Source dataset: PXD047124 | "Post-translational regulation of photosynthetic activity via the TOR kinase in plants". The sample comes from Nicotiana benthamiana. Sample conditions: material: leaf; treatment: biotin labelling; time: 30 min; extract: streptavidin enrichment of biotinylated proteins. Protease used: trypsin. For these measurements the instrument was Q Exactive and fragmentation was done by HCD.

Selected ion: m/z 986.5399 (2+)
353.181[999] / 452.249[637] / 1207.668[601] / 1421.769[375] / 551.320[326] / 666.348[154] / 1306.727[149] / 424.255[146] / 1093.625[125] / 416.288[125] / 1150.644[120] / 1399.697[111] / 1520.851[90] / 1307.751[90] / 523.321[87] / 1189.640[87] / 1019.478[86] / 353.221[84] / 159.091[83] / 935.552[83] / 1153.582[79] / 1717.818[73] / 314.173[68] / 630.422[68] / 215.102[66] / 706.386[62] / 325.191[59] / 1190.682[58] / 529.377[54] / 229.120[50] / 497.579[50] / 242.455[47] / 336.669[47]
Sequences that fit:
1. (pyro)-QLQVVDVGGGTGFTTLGIVK, 99%
Formula: C89H146N22O28 | Bond coverage: 11 of 19 | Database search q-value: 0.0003 | Precursor neutral mass: 1971.065 Da
Fragment assignments:
215.102  VD internal
314.173  VVD internal
325.191  a3
353.181  b3
416.288  y4
424.255  a4
452.249  b4
523.321  a5
529.377  y5
551.320  b5
630.422  y6
666.348  b6
935.552  y9
1093.625  y11
1150.644  y12
1189.640  y13-H2O
1207.668  y13
1306.727  y14
1421.769  y15
1520.851  y16